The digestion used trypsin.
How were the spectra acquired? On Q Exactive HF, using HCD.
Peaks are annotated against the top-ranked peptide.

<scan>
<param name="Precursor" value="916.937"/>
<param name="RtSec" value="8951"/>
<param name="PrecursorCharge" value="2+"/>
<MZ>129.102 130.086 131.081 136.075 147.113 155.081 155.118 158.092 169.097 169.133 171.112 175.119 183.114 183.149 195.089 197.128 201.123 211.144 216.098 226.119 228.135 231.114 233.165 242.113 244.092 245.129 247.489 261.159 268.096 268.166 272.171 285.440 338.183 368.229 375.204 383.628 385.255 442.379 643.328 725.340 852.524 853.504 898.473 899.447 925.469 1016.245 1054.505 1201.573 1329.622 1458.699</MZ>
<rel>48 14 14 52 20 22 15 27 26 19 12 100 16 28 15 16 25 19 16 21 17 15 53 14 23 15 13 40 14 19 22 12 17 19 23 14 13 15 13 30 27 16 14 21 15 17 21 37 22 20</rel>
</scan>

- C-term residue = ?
  Residue: arginine (R).

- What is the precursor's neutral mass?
  That works out to 1831.859 Da: (m/z − 1.00728) × 2.

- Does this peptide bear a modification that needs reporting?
  No, none.

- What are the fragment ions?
  136.075 immonium Y, 158.092 y1-NH3, 175.119 y1, 233.165 a2, 261.159 b2, 338.183 y2, 375.204 b3, 725.340 y5, 925.469 y7, 1054.505 y8, 1201.573 y9, 1329.622 y10

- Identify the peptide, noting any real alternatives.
  FLNEQFESLMQQYR [very high]

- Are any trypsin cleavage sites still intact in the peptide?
  The peptide contains none.

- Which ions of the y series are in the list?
  y1, y2, y5, y7, y8, y9 and y10.

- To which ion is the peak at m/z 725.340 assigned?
  mz=725.340; ion=y5; description=the last 5 residues (MQQYR), charge 1+